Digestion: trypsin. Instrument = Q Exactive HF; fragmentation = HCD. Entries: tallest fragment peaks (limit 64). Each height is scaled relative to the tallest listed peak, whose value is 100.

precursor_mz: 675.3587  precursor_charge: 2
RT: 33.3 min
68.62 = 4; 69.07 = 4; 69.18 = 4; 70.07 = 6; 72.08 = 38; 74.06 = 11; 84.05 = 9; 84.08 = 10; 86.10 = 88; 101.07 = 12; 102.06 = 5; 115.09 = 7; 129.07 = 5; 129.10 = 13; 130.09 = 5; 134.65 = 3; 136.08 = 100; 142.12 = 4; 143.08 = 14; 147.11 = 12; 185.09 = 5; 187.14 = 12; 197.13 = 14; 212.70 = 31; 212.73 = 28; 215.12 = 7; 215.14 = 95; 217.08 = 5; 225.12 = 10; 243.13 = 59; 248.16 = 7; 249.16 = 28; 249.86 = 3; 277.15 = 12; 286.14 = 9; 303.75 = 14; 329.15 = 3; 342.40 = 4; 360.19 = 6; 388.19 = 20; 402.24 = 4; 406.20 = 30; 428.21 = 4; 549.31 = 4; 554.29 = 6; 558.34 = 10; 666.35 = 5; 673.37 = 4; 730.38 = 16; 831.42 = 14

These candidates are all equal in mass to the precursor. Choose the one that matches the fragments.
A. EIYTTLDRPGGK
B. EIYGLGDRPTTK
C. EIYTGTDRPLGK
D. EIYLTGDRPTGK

The answer is EIYLTGDRPTGK, option D.

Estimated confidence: 99%
Annotated peaks: 70.07 (immonium P); 74.06 (immonium T); 84.05 (immonium E-18); 84.08 (immonium K-17); 86.10 (immonium L/I); 102.06 (a1); 129.10 (y1-18); 130.09 (y1-17); 136.08 (immonium Y); 147.11 (y1); 215.14 (a2); 225.12 (b2-18); 243.13 (b2); 249.16 (int. IY-28); 277.15 (int. IY); 388.19 (b3-18); 402.24 (y4); 406.20 (b3); 554.29 (y10(2+)); 558.34 (y5); 666.35 (prec-18(2+)); 673.37 (y6); 730.38 (y7); 831.42 (y8)